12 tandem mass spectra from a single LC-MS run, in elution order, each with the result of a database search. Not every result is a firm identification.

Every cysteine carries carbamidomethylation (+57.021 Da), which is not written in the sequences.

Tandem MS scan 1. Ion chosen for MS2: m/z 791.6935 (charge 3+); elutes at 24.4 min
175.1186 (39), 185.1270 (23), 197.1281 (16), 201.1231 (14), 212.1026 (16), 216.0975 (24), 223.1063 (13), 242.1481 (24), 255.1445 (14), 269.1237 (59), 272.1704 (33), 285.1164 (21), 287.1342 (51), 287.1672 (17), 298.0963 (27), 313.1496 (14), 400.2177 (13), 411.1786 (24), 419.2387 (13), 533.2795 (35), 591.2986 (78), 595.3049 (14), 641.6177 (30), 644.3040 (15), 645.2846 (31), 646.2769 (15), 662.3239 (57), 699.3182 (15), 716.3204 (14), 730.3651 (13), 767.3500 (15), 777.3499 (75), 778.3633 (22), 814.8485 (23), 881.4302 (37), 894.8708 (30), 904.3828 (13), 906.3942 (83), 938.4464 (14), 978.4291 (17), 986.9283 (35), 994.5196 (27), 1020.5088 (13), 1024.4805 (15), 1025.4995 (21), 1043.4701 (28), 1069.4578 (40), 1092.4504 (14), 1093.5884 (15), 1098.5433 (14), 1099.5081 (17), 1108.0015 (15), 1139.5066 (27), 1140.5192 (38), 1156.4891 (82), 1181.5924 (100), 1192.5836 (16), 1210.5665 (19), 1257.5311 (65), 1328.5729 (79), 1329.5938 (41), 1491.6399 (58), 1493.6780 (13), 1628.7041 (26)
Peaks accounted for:
y1 +R: 175.1186
y2 +P: 272.1704
y3 +F: 419.2387
y4 +N: 533.2795
y5 +E: 662.3239
y6 +D: 777.3499
y7 +E: 906.3942
y8 +Y: 1069.4578
y9 +S: 1156.4891
y10 +T: 1257.5311
y11 +A: 1328.5729
y12 +Y: 1491.6399
y13 +H: 1628.7041
y13(2+): 814.8485
y14(2+) +C: 894.8708
y16(2+) +AL: 986.9283
y17(2+) +L: 1043.4701
b3 +GTQ: 287.1342
b4 +L: 400.2177
b8: 881.4302
y2-NH3: 255.1445
b3-H2O: 269.1237
int LA: 185.1270
int QL: 242.1481
int CH: 298.0963
int LCH: 411.1786
Proposed peptide: GTQLALCHYATSYEDENFPR picked at isotope +1 (prob. 99%)

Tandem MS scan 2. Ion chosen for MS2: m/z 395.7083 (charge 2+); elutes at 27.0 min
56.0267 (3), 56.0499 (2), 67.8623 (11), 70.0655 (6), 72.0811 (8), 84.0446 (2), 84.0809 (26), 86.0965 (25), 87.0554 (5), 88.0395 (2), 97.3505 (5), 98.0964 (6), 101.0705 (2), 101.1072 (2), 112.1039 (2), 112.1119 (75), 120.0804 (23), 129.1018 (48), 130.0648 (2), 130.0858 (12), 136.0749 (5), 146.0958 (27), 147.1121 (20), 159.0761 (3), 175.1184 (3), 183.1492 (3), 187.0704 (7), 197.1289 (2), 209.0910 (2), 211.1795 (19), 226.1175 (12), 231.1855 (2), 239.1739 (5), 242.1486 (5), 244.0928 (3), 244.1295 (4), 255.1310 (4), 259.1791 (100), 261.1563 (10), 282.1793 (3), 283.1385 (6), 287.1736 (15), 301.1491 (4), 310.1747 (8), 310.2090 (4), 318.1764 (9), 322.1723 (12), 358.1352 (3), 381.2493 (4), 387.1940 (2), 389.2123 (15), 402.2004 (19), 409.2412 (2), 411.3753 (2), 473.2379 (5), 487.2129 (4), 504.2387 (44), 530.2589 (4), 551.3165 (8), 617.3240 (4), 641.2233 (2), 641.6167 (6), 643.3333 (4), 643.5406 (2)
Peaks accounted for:
y1 +K: 147.1121
y2 +N: 261.1563
y3 +G: 318.1764
y4 +A: 389.2123
y5 +D: 504.2387
y6 +L: 617.3240
b2 +[Delta:H(2)C(2)]-FL: 287.1736
b3 +D: 402.2004
b4 +A: 473.2379
b5 +G: 530.2589
y1-H2O: 129.1018
y1-NH3: 130.0858
y2-NH3: 244.1295
y3-NH3: 301.1491
y5-NH3: 487.2129
a1: 146.0958
a2: 259.1791
precursor-NH3(2+): 387.1940
int DA-CO: 159.0761
int DA: 187.0704
int DAG: 244.0928
int DAGN: 358.1352
imm. K-NH3: 84.0809
imm. L/I: 86.0965
imm. N: 87.0554
imm. D: 88.0395
imm. K: 101.1072
imm. F: 120.0804
Proposed peptide: [Delta:H(2)C(2)]-FLDAGNK (prob. 85%)

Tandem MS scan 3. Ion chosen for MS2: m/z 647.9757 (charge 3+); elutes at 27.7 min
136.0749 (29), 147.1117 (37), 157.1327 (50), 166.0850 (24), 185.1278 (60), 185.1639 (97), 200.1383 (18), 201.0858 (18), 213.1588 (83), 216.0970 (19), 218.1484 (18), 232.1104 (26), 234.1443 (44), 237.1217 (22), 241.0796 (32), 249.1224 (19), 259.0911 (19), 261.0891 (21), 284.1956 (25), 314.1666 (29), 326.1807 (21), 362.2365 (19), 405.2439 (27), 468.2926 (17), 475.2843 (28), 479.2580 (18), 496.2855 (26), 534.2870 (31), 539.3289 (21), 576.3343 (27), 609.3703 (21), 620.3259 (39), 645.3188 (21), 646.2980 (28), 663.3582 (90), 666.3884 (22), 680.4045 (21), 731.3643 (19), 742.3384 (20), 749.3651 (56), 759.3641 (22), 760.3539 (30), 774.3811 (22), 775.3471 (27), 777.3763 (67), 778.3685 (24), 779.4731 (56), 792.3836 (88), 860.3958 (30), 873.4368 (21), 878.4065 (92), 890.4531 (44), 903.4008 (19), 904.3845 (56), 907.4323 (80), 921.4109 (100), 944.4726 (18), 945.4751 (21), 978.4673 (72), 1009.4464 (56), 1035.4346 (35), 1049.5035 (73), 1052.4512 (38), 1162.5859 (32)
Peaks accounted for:
y1 +K: 147.1117
y2 +S: 234.1443
y3 +K[Carbamyl]: 405.2439
y4 +E: 534.2870
y7 +EEE: 921.4109
y8 +M: 1052.4512
b2 +IA: 185.1278
b3 +E: 314.1666
b7: 777.3763
b8 +L: 890.4531
y5-NH3: 646.2980
y6-NH3: 775.3471
y7-H2O: 903.4008
y7-NH3: 904.3845
y8-NH3: 1035.4346
b6-H2O: 645.3188
b7-H2O: 759.3641
b7-NH3: 760.3539
b8-NH3: 873.4368
a2: 157.1327
Proposed peptide: IAEFTTNLMEEEEK[Carbamyl]SK (prob. 90%)

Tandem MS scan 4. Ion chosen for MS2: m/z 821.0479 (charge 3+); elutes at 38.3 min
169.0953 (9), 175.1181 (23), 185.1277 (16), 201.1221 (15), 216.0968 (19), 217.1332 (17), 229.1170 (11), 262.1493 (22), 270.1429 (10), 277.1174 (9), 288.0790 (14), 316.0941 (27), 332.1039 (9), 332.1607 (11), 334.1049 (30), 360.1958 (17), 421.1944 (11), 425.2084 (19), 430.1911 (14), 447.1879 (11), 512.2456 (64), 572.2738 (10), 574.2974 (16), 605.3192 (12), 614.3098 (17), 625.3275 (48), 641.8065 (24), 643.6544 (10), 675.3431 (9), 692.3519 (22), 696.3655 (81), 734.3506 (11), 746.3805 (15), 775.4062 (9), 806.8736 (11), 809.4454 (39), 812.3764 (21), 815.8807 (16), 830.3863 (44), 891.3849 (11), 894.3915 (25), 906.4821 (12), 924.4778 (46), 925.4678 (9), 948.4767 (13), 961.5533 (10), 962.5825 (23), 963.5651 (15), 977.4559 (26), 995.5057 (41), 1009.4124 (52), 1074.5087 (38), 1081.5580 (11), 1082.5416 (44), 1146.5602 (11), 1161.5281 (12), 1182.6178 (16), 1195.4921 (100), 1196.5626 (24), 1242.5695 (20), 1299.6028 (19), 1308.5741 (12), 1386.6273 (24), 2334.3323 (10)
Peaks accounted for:
y1 +R: 175.1181
y2 +S: 262.1493
y3 +Y: 425.2084
y4 +S: 512.2456
y5 +L: 625.3275
y6 +A: 696.3655
y7 +L: 809.4454
y8 +D: 924.4778
y9 +A: 995.5057
y10 +S: 1082.5416
y11 +C: 1242.5695
y12 +G: 1299.6028
y13 +S: 1386.6273
y15(2+) +PF: 815.8807
b2 +LA: 185.1277
b6: 614.3098
b8 +SE: 830.3863
b10 +PF: 1074.5087
b11 +S: 1161.5281
y15-H2O(2+): 806.8736
b8-H2O: 812.3764
int LS: 201.1221
int SQ: 216.0968
int DL: 229.1170
int PFS: 332.1607
int SQVD: 430.1911
Proposed peptide: LASQVDSEPFSGCSADLALSYSR picked at isotope +1 (prob. 99%)

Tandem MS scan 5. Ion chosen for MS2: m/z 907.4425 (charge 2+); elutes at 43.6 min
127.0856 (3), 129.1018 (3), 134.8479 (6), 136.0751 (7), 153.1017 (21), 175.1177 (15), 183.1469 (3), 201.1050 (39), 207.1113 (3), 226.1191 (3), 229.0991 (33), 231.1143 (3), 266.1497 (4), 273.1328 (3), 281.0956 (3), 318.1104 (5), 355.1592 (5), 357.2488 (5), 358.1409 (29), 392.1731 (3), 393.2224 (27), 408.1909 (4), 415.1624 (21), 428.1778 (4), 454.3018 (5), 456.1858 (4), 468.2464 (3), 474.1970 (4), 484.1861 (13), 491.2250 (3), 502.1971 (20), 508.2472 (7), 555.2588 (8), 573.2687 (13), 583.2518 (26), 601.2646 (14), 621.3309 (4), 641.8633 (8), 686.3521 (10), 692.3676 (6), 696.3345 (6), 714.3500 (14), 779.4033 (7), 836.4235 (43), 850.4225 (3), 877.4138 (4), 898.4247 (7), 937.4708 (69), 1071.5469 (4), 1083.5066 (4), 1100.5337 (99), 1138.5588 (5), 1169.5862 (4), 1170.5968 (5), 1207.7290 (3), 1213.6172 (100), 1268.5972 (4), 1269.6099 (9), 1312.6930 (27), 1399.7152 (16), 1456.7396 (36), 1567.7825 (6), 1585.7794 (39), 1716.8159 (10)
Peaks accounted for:
y1 +R: 175.1177
y3 +FA: 393.2224
y4 +D: 508.2472
y5 +L: 621.3309
y6 +A: 692.3676
y7 +S: 779.4033
y8 +G: 836.4235
y9 +T: 937.4708
y10 +Y: 1100.5337
y11 +L: 1213.6172
y12 +V: 1312.6930
y13 +S: 1399.7152
y14 +G: 1456.7396
y15 +E: 1585.7794
y16 +M: 1716.8159
b2 +PM: 229.0991
b3 +E: 358.1409
b4 +G: 415.1624
b5 +S: 502.1971
b6 +V: 601.2646
b7 +L: 714.3500
b8 +Y: 877.4138
y4-NH3: 491.2250
y10-NH3: 1083.5066
y15-H2O: 1567.7825
b5-H2O: 484.1861
b6-H2O: 583.2518
b7-H2O: 696.3345
a2: 201.1050
a5: 474.1970
a6: 573.2687
a7: 686.3521
precursor-H2O(2+): 898.4247
int MEG: 318.1104
imm. Y: 136.0751
Proposed peptide: PMEGSVLYTGSALDFAR (prob. 99%)

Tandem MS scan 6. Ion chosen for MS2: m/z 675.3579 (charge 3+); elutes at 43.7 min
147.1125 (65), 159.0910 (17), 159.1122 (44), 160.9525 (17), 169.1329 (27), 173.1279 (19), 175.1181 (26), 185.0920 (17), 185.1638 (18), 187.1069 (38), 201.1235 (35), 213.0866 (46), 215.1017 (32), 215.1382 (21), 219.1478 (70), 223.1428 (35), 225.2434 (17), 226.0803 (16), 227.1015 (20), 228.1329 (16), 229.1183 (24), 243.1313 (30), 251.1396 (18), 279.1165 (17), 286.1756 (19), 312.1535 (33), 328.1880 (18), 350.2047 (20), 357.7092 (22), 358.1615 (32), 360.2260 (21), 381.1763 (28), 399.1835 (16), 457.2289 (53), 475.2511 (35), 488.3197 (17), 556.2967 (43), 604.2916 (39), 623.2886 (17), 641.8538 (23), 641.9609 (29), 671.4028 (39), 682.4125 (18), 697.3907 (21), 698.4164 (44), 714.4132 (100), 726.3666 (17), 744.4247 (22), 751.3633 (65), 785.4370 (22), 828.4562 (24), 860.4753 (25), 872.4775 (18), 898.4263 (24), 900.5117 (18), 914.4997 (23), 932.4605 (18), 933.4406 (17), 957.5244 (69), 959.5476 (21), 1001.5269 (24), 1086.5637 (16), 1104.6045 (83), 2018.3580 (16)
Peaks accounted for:
y1 +K: 147.1125
y4 +GK[Carbamyl]I: 488.3197
y6 +PE: 714.4132
y6(2+): 357.7092
y7 +N: 828.4562
b2 +VD: 215.1017
b3 +I: 328.1880
b4 +E: 457.2289
b5 +V: 556.2967
y6-NH3: 697.3907
y13-NH3(2+): 726.3666
a2: 187.1069
int VPD: 312.1535
int DIE: 358.1615
int PDVS: 399.1835
Proposed peptide: VDIEVPDVSIENPEGK[Carbamyl]IK (prob. 30%); alternatively VDIEVPDVSIENPEGKIK[Carbamyl] (prob. 10%)

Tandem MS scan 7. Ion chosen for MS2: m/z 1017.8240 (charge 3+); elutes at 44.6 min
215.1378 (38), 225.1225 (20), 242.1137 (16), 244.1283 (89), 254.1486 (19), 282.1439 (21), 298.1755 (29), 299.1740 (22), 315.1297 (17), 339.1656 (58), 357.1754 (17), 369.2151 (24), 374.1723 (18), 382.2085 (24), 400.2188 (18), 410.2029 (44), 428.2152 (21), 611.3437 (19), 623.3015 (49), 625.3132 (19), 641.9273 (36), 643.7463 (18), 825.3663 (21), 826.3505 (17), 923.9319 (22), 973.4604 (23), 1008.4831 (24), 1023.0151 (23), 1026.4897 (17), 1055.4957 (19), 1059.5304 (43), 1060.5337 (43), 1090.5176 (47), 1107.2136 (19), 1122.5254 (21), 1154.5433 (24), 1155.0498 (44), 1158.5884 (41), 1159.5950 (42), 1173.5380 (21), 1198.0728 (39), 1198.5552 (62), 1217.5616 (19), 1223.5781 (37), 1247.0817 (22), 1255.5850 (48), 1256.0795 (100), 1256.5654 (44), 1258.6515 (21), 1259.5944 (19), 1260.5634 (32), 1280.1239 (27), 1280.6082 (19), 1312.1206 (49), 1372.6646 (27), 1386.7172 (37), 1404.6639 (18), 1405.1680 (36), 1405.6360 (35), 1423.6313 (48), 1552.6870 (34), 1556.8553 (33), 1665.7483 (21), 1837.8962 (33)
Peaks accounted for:
y11: 1217.5616
y13 +TS: 1405.6360
y17(2+): 923.9319
y18(2+) +V: 973.4604
y20(2+) +AY: 1090.5176
y22(2+) +GA: 1154.5433
y23(2+) +S: 1198.0728
y24(2+) +D: 1255.5850
y25(2+) +I: 1312.1206
y28(2+) +GGA: 1404.6639
b4: 357.1754
b5 +A: 428.2152
y24-CH4SO(2+): 1223.5781
y24-NH3(2+): 1247.0817
y25-CH4SO(2+): 1280.1239
y28-CH4SO(2+): 1372.6646
b2-H2O: 225.1225
b3-H2O: 282.1439
b4-H2O: 339.1656
b5-H2O: 410.2029
a2: 215.1378
a5: 400.2188
y22(2+) isotope: 1155.0498
y24(2+) isotope: 1256.0795
y28(2+) isotope: 1405.1680
Proposed peptide: ELGGAIDSGAAYVLEQATSHM[Oxidation]GNSTQTAVR picked at isotope +1 (prob. 90%)

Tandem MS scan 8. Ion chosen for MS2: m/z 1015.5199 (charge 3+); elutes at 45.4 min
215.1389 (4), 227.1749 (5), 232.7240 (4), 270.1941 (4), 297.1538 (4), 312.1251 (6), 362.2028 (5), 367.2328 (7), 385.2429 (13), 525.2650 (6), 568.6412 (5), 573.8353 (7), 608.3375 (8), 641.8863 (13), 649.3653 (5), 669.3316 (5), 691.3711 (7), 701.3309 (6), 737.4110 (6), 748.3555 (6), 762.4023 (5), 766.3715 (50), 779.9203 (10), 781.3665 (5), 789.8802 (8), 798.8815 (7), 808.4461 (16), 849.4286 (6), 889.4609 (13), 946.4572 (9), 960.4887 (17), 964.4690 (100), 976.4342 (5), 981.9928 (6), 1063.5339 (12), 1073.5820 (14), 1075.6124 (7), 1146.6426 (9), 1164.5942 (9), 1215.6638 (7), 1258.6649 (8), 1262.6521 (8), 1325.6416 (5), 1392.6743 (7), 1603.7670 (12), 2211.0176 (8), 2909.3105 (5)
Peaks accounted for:
y3 +NTK: 362.2028
y4 +Y: 525.2650
y7 +PGS: 766.3715
y9 +PT: 964.4690
y10 +V: 1063.5339
y11 +T: 1164.5942
y13 +NN: 1392.6743
b4: 385.2429
b8: 737.4110
b9 +A: 808.4461
b12 +PAV: 1075.6124
b13 +A: 1146.6426
y7-H2O: 748.3555
y9-H2O: 946.4572
b4-H2O: 367.2328
b14-H2O: 1215.6638
int IT: 215.1389
Proposed peptide: LGITPPGTAPAVASMSSINNTVPTPGSYNTK picked at isotope +1 (prob. 90%)

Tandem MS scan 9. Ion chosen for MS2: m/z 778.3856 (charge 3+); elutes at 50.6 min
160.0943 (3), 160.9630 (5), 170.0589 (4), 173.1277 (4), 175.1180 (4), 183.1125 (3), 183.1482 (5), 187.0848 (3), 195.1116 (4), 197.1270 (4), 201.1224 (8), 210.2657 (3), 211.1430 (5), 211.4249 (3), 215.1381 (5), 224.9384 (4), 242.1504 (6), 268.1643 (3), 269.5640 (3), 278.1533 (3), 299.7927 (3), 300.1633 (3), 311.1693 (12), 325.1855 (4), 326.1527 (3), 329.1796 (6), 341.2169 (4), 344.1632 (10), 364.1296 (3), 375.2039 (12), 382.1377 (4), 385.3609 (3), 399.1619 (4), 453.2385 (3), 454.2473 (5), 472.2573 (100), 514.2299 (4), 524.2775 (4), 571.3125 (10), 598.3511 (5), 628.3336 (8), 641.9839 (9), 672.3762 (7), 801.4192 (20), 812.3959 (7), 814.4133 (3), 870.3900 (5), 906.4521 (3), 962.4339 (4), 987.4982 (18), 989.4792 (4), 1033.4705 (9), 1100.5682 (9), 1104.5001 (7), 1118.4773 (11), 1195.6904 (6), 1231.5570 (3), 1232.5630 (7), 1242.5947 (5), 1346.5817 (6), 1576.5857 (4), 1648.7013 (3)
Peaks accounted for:
y2 +MK: 278.1533
y3 +P: 375.2039
y4 +P: 472.2573
y6 +TV: 672.3762
y7 +E: 801.4192
y8 +W: 987.4982
y9 +L: 1100.5682
b2 +VT: 201.1224
b3 +Q: 329.1796
b5 +LE: 571.3125
b6 +G: 628.3336
b10: 1118.4773
b11 +I: 1231.5570
y4-H2O: 454.2473
b2-H2O: 183.1125
b3-H2O: 311.1693
a2: 173.1277
int PP: 195.1116
int VP: 197.1270
int QL: 242.1504
int PPM: 326.1527
b11 isotope: 1232.5630
Proposed peptide: VTQLEGNSCEILWETVPPMK picked at isotope +2 (prob. 99%)

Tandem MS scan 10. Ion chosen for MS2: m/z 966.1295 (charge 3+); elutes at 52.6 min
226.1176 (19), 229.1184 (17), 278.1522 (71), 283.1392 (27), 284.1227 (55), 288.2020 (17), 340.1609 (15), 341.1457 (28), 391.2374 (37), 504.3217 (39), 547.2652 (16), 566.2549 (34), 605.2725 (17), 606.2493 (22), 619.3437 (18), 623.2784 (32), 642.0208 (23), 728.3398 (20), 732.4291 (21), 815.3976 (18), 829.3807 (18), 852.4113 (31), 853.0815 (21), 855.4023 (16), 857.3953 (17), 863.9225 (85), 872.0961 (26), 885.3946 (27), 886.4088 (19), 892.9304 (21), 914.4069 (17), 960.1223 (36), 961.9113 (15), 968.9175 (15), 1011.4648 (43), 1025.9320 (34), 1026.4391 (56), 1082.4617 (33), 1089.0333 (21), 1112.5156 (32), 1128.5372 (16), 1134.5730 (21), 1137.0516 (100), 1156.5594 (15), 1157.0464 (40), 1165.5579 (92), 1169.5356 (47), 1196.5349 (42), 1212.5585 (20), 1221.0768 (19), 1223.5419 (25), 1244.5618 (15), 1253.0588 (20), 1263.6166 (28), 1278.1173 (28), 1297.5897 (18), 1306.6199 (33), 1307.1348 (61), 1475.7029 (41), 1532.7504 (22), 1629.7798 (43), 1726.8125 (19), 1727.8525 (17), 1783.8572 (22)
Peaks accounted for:
y2 +MK: 278.1522
y3 +I: 391.2374
y4 +I: 504.3217
y5 +D: 619.3437
y6 +L: 732.4291
y9 +CEI: 1134.5730
y10 +E: 1263.6166
y12 +PD: 1475.7029
y13 +G: 1532.7504
y14 +P: 1629.7798
y14(2+): 815.3976
y15 +P: 1726.8125
y15(2+): 863.9225
y16 +G: 1783.8572
y21(2+): 1137.0516
y22(2+) +G: 1165.5579
y24(2+) +PQ: 1278.1173
y25(2+) +G: 1306.6199
b3 +GPE: 284.1227
b4 +G: 341.1457
b6 +PQ: 566.2549
b7 +G: 623.2784
b11: 1011.4648
b12 +T: 1112.5156
b13 +G: 1169.5356
b21(2+): 1025.9320
b22(2+) +I: 1082.4617
b24(2+) +LD: 1196.5349
b25(2+) +I: 1253.0588
y15-NH3(2+): 855.4023
y21-NH3(2+): 1128.5372
y22-H2O(2+): 1156.5594
y22-NH3(2+): 1157.0464
y23-NH3(2+): 1221.0768
b7-H2O: 605.2725
b7-NH3: 606.2493
b25-NH3(2+): 1244.5618
precursor-NH3(3+): 960.1223
int PQ: 226.1176
int LD: 229.1184
int GPQ: 283.1392
int GPQG: 340.1609
int PPGHTG: 547.2652
b21(2+) isotope: 1026.4391
Proposed peptide: GPEGPQGPPGHTGPPGPDECEILDIIMK picked at isotope +1 (prob. 99%)

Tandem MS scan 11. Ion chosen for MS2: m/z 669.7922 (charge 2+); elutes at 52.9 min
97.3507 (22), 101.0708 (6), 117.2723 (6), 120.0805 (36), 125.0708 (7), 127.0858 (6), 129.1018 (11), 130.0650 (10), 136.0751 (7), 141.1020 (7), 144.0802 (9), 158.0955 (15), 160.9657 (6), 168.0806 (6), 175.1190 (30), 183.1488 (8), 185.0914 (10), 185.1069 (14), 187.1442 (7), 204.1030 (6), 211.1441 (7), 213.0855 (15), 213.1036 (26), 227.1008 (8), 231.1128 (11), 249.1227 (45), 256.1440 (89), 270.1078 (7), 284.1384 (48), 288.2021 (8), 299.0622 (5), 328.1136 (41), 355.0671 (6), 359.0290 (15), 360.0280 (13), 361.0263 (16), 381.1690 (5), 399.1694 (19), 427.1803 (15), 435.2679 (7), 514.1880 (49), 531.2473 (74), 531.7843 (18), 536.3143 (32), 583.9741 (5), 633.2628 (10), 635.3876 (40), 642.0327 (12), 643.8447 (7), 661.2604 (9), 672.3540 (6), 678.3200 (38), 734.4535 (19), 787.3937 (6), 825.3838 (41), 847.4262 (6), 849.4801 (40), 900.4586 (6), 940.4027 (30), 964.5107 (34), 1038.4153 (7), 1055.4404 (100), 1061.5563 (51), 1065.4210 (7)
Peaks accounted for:
y1 +R: 175.1190
y5: 531.2473
y6 +F: 678.3200
y7 +F: 825.3838
y8 +D: 940.4027
y9 +D: 1055.4404
b2 +[Delta:H(2)C(2)]-AW: 284.1384
b3 +D: 399.1694
b4 +D: 514.1880
b5 +F: 661.2604
y1-NH3: 158.0955
y9-NH3: 1038.4153
a2: 256.1440
a5: 633.2628
imm. F: 120.0805
Proposed peptide: [Delta:H(2)C(2)]-AWDDFFPGSDR (prob. 80%)

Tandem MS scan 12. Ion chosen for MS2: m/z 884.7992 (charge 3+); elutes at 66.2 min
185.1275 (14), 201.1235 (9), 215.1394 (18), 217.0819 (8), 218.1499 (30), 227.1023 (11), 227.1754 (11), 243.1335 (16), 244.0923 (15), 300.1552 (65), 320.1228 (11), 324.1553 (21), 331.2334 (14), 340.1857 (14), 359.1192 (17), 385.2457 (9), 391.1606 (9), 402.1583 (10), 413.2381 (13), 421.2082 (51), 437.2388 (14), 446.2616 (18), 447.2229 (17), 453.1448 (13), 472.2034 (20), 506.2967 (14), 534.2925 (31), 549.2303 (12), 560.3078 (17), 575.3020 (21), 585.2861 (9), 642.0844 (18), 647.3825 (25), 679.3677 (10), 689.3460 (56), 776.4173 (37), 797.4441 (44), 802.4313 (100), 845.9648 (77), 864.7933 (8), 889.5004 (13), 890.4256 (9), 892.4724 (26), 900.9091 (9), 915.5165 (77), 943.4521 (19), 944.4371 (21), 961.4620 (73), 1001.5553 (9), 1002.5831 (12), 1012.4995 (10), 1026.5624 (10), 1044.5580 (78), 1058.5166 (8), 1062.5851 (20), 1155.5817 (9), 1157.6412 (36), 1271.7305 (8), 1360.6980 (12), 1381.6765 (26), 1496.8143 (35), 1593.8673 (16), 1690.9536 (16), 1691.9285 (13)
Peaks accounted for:
y2 +AK: 218.1499
y3 +I: 331.2334
y4 +D: 446.2616
y5 +E: 575.3020
y6 +N: 689.3460
y7 +I: 802.4313
y8 +I: 915.5165
y9 +E: 1044.5580
y10 +L: 1157.6412
y13 +PEL: 1496.8143
y14 +P: 1593.8673
y14(2+): 797.4441
y15(2+) +P: 845.9648
b2 +AL: 185.1275
b3 +D: 300.1552
b4 +L: 413.2381
b5 +F: 560.3078
b8 +SEN: 890.4256
b9 +A: 961.4620
b10 +P: 1058.5166
b11 +P: 1155.5817
b13 +PE: 1381.6765
y2-NH3: 201.1235
b9-H2O: 943.4521
b9-NH3: 944.4371
a4: 385.2457
int EL-CO: 215.1394
int SE: 217.0819
int PE: 227.1023
int LL: 227.1754
int EL: 243.1335
int EN: 244.0923
int PPE: 324.1553
int PEL: 340.1857
int NED: 359.1192
int PPPE: 421.2082
int PPEL: 437.2388
int INED: 472.2034
int PPPEL: 534.2925
int PPELLE: 679.3677
Proposed peptide: ALDLFSENAPPPELLEIINEDIAK picked at isotope +1 (prob. 99%)

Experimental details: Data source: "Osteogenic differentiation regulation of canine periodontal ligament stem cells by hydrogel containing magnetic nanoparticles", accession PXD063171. The sample was obtained from Canis lupus lupus. Recorded for this sample: material: periodontal ligament stem cells. Digestion enzyme: trypsin. Mass spectrometer: Q Exactive.